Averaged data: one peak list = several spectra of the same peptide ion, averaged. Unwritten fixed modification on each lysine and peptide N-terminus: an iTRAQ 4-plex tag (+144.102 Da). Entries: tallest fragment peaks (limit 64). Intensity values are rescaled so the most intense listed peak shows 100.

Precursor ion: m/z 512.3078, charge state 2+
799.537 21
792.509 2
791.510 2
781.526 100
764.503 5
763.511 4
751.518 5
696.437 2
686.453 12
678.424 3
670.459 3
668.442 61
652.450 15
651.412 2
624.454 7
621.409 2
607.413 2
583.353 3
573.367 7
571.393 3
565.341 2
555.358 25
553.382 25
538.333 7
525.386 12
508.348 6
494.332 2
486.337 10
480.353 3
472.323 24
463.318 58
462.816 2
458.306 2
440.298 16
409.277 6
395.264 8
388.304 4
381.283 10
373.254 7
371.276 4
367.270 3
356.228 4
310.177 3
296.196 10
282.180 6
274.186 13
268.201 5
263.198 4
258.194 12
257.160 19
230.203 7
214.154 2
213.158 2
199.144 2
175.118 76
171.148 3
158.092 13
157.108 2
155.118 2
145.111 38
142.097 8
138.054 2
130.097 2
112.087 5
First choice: LLS[+79.9663]LVVR (low) / LIS[+79.9663]LVVR (low)
Peak assignments (top candidate): 175.12 y1; 274.19 y2; 373.25 y3; 486.34 y4; 258.19 b1; 371.28 b2; 157.11 y1-H2O; 158.09 y1-NH3; 257.16 y2-NH3; 356.23 y3-NH3; 555.36 y5-H3PO4; 668.44 y6-H3PO4; 440.30 b3-H3PO4; 553.38 b4-H3PO4; 652.45 b5-H3PO4; 751.52 b6-H3PO4; 463.32 p-H3PO4²⁺; 171.15 int(VV-CO); 199.14 int(VV); 213.16 int(LV); 112.09 immonium R-NH3; 145.11 tag ion

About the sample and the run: Taxonomy: Mus musculus. The fragmentation method was HCD.